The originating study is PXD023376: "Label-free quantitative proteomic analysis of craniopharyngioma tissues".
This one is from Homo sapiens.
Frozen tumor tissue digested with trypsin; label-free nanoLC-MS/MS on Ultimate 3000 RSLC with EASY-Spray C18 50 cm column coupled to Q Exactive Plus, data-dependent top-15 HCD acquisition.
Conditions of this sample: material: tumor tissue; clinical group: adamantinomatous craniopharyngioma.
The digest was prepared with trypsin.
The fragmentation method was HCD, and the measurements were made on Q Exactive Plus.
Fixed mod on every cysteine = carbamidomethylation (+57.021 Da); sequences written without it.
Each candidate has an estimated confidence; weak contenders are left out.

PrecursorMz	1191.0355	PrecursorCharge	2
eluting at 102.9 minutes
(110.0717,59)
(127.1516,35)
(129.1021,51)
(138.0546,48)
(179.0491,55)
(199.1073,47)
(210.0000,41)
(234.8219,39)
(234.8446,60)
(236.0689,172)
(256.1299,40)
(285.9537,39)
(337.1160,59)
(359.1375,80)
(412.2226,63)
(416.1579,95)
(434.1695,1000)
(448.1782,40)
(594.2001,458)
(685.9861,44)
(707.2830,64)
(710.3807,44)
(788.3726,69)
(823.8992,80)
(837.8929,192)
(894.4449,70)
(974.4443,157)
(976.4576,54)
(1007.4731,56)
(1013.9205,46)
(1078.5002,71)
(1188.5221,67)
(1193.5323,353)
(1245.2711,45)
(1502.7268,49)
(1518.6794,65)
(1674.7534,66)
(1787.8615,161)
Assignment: KAPDAGGCLHADPDLGVLCPTGC - 99%
Formula: C98H157N29O34S3; Calculated mass: 2380.0610 Da; Explained intensity: 83%; Cleavages seen: 13 of 22; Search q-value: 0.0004; Taxon: Homo sapiens; Specificity: one end was not made by the enzyme; Order taken from the database: K1-D4, A5-H10, P13-D14
Matched peaks:
* 434.1695 = y4
* 594.2001 = y5
* 1193.5323 = b12
* 837.8929 = b17 2+
* 236.0689 = y2
* 1787.8615 = b18
* 974.4443 = b19 2+
* 416.1579 = y4-H2O
* 359.1375 = int CPT
* 1078.5002 = b11
* 894.4449 = b18 2+
* 788.3726 = b16 2+
* 1188.5221 = y11
* 1518.6794 = b15
* 707.2830 = y6
* 412.2226 = b4
* 337.1160 = y3
* 110.0717 = imm H
* 1007.4731 = b10
* 179.0491 = y1
* 976.4576 = y9
* 199.1073 = int PT
* 256.1299 = int PTG